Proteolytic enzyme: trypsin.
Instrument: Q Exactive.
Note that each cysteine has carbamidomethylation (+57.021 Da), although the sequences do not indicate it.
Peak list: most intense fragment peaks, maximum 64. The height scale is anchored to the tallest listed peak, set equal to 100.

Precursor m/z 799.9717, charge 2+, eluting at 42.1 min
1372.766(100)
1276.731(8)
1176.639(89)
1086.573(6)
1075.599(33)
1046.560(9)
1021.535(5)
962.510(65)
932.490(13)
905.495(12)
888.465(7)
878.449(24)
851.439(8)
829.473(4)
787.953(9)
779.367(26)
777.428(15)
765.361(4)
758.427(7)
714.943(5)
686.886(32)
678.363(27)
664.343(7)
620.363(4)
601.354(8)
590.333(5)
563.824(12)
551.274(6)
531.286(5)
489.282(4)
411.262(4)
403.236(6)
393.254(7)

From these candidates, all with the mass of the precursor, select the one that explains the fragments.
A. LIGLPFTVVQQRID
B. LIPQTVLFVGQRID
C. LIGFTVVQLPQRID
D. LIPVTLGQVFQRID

Pick D, LIPVTLGQVFQRID.

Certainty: 0.99
Annotated peaks: y12 at 1372.766; y10 at 1176.639; y8 at 962.510; y9 at 1075.599; y12^2 at 686.886; y5 at 678.363; y6 at 777.428; y7 at 905.495; y7-NH3 at 888.465; y3 at 403.236; y4 at 531.286; int(IPVT) at 411.262